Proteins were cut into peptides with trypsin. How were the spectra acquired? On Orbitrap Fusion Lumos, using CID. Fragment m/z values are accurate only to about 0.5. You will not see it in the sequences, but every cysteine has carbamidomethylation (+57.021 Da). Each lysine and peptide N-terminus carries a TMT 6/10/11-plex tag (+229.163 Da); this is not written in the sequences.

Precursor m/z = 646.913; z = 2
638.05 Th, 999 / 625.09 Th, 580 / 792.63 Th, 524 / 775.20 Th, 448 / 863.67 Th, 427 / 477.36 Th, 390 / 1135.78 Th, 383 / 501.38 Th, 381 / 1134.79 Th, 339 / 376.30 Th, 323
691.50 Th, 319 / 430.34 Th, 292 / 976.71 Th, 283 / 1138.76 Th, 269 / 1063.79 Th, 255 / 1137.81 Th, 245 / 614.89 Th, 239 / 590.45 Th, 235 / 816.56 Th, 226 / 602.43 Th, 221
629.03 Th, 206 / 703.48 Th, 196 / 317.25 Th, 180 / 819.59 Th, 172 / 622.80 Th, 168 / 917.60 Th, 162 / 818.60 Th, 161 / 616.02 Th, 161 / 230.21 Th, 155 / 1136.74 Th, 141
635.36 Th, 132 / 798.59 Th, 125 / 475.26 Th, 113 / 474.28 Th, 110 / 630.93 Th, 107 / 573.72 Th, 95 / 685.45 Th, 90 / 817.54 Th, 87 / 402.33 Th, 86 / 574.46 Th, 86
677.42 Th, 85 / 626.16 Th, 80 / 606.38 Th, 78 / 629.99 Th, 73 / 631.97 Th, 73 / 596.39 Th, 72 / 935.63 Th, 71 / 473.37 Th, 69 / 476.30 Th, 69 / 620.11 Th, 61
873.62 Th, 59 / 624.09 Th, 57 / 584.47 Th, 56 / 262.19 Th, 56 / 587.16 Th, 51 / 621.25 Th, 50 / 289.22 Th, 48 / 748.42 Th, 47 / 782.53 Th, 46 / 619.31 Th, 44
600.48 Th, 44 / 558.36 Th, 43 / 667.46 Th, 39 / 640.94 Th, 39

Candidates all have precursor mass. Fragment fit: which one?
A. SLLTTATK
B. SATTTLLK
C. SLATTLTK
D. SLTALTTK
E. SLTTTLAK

C. Matching b and y ions: 8 for A, 9 for B, 14 for C, 10 for D and 7 for E.

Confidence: near certain, 99%
What each peak is: 638.05 precursor-H2O^2+, 792.63 y5, 863.67 y6, 477.36 y2, 501.38 b3, 376.30 y1, 691.50 y4, 430.34 b2, 976.71 y7, 590.45 y3, 816.56 b6, 602.43 b4, 703.48 b5, 317.25 b1, 917.60 b7, 798.59 b6-H2O, 685.45 b5-H2O, 817.54 b6 isotope, 402.33 a2, 574.46 a4, 473.37 a3, 584.47 b4-H2O, 289.22 a1